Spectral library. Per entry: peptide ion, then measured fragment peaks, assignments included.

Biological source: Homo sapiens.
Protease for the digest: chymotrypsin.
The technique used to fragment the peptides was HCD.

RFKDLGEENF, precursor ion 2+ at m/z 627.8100
<peaks>
120.08;81 imm(F)
129.10;41
136.08;32
148.51;18
166.09;47 y1
178.32;80
178.32;34
187.07;26 int(GE)
221.09;24
233.16;19
244.09;21 int(EN)
246.08;20
246.13;44
263.10;30 y2-NH3
279.13;25
280.13;35 y2
423.73;30 b7++
432.27;23 b3
448.27;83
474.25;24
488.25;48 b8++
536.76;36 b9-NH3++
545.27;61 b9++
545.76;86
547.30;59 b4
605.30;32
605.80;34
619.30;22 precursor-NH3++
660.38;28 b5
717.40;19 b6
756.40;22
804.42;23
818.45;17 a7
846.45;72 b7
895.52;31
947.49;33 a8
975.49;100 b8
1066.56;43
1089.53;29 b9
1090.52;55
</peaks>
Confidence in the match: confident, 99%

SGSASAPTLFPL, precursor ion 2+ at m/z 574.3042
<peaks>
120.08;16 imm(F)
129.10;4
136.08;2
145.06;3 b2
148.51;5
166.09;4
178.32;47
181.10;4 int(PT-H2O)
199.11;2 int(PT)
214.08;5 b3-H2O
229.15;100 y2
232.09;3 b3
285.12;5 b4-H2O
294.18;5 int(PTL-H2O)
303.13;3 b4
312.19;6 int(PTL)
321.16;2
330.11;2
354.14;3
376.22;5 y3
425.18;6
431.27;7
434.24;3
443.19;7 b6-H2O
452.25;2
459.26;5 int(PTLF)
461.20;4 b6
530.30;2
593.04;2
599.32;2
659.30;2 b8
718.35;2
736.36;3
754.37;4 b9-H2O
769.45;3
772.39;2 b9
868.52;3
883.43;3
901.44;2 b10-H2O
919.45;2 b10
</peaks>
Confidence in the match: confident, 99%

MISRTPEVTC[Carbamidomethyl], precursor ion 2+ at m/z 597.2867
<peaks>
129.10;14
133.04;15 imm(C(cam))
136.08;7
148.51;4
162.02;9
166.09;4
172.12;10
178.32;24
179.05;95 y1
188.07;5
217.14;44 a2
219.04;11
230.11;4
245.13;6 b2
262.09;11 y2-H2O
279.17;4
280.10;84 y2
408.21;3 b7++
488.27;10 b4
535.33;3
571.28;5
588.28;3 precursor-H2O++
589.31;10 b5
670.35;4
671.87;3
684.37;3
753.39;3
754.91;5
771.40;6
787.41;11 a7
815.41;100 b7
886.48;25 a8
914.48;62 b8
931.43;7 y8-H2O
949.44;44 y8
971.50;13
987.53;20 a9
997.51;14 b9-H2O
1015.52;29 b9
1062.52;8 y9
</peaks>
Confidence in the match: confident, 99%

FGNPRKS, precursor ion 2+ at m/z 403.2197
<peaks>
87.06;9 imm(N)
106.05;3 y1
120.08;100 imm(F)
129.10;17
171.14;12
172.07;2 int(GN)
177.10;12 a2
178.32;4
185.08;3
205.10;16 b2
212.14;2
234.14;2 y2
237.13;3
244.15;3 y4++
254.16;4 int(PR)
266.08;2
292.66;2 y5-NH3++
296.12;2
301.17;5 y5++
314.13;2
319.14;3 b3
329.69;7 y6++
345.13;4
359.70;3
365.23;3
382.26;7 int(PRK)
390.25;2 y3
425.23;3 int(GNPR)
469.29;2 y4-H2O
470.27;4 y4-NH3
487.30;46 y4
496.30;4 int(NPRK)
553.32;9
571.33;2
579.21;2
584.32;5 y5-NH3
601.34;20 y5
640.35;2 y6-H2O
641.34;12 y6-NH3
658.36;56 y6
</peaks>
Confidence in the match: confident, 99%

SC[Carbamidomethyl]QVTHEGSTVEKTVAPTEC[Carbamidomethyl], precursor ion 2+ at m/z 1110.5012
<peaks>
178.31;14
178.32;41
248.07;5 b2
290.08;8 y2-H2O
308.09;10 y2
310.14;8 int(PTE-H2O)
328.15;13 int(PTE)
376.13;10 b3
409.14;5 y3
475.20;5 b4
488.18;5 y4-H2O
506.19;100 y4
577.23;37 y5
695.29;5 b6-H2O
713.30;7 b6
772.85;5 b14++
842.34;23 b7
857.91;9 b16++
899.36;6 b8
905.44;8 y8
960.91;6
1021.48;9 b19++
1034.48;8 y9
1101.49;10 precursor-H2O++
1168.50;7 b11-H2O
1186.51;14 b11
1240.61;6
1315.55;20 b12
1378.65;12 y13
1432.58;14
1443.65;10 b13
1507.68;6 y14
1508.68;11
1544.70;5 b14
1625.75;5 b15-H2O
1643.76;30 b15
1686.81;7 a16
1714.80;71 b16
1745.79;7 y16
1971.32;6
</peaks>
Confidence in the match: confident, 99%